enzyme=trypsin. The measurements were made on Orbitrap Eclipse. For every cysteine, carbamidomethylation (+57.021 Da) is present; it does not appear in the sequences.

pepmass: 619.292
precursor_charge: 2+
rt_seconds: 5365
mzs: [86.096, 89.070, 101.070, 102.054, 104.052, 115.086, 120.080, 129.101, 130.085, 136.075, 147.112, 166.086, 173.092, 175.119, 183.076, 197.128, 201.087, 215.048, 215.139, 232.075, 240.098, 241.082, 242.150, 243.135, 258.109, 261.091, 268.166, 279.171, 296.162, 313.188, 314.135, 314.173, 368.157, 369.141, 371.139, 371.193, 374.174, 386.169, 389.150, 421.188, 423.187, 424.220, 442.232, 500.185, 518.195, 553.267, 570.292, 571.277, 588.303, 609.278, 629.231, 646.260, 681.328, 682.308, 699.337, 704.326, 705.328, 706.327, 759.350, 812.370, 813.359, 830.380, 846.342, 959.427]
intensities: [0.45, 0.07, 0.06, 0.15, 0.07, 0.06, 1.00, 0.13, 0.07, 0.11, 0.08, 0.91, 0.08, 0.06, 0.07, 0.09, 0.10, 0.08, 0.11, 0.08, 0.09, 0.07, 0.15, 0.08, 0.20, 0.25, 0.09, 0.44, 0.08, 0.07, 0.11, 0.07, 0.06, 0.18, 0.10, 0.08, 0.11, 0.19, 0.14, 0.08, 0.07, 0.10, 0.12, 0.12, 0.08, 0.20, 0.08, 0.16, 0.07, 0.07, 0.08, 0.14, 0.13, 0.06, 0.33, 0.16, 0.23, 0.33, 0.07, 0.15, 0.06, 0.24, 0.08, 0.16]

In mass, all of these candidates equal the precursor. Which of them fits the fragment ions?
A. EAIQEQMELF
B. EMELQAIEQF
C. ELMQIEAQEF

EAIQEQMELF, listed as A. b and y ions matched: 9 for A, 3 for B and 4 for C.

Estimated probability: 0.99
Interpreted peaks:
m/z 86.096: immonium L/I
m/z 101.070: immonium Q
m/z 102.054: a1
m/z 104.052: immonium M
m/z 120.080: immonium F
m/z 166.086: y1
m/z 173.092: a2
m/z 183.076: b2-H2O
m/z 201.087: b2
m/z 215.139: int EL-CO
m/z 240.098: int QE-H2O
m/z 242.150: int IQ
m/z 243.135: int EL
m/z 258.109: int QE
m/z 261.091: int ME
m/z 279.171: y2
m/z 296.162: b3-H2O
m/z 313.188: int AIQ
m/z 314.173: b3
m/z 368.157: int QEQ-H2O
m/z 371.139: int EQM-H2O
m/z 371.193: int IQE
m/z 374.174: int MEL
m/z 386.169: int QEQ
m/z 389.150: int EQM
m/z 424.220: b4-H2O
m/z 442.232: b4
m/z 518.195: int EQME
m/z 553.267: b5-H2O
m/z 571.277: b5
m/z 681.328: b6-H2O
m/z 682.308: b6-NH3
m/z 699.337: b6
m/z 812.370: b7-H2O
m/z 813.359: b7-NH3
m/z 830.380: b7
m/z 959.427: b8